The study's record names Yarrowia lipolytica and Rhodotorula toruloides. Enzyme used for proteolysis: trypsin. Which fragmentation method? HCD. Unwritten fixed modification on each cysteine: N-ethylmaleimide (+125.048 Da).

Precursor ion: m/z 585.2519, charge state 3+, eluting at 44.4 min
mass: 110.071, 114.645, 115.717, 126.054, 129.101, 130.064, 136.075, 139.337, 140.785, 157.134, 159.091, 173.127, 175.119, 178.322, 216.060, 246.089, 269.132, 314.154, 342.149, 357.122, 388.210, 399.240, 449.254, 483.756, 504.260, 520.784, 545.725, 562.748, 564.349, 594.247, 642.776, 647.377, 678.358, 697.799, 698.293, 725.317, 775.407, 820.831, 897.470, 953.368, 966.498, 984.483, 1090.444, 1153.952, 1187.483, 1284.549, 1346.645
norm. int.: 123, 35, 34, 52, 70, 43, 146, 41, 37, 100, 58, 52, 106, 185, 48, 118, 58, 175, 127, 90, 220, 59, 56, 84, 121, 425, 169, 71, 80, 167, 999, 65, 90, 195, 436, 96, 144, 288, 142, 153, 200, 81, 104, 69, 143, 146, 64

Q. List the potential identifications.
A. LCQPPHCYANSDR
Assignment confidence: high

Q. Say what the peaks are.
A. 175.119 = y1, 725.317 = y6, 953.368 = y7, 1090.444 = y8, 545.725 = y8++, 1187.483 = y9, 594.247 = y9++, 1284.549 = y10, 642.776 = y10++, 820.831 = y12++, 342.149 = b2, 697.799 = y11-H2O++, 698.293 = y11-NH3++, 314.154 = a2, 357.122 = int. CQ, 110.071 = imm. H, 136.075 = imm. Y

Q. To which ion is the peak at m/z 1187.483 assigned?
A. m/z 1187.483 is due to y9, that is, the last 9 residues (PHCYANSDR), charge 1+.

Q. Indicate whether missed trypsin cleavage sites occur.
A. The peptide contains none.

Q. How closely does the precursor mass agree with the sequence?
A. A theoretical m/z of 585.2522 puts the error at -0.5 ppm.

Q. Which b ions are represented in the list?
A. b2.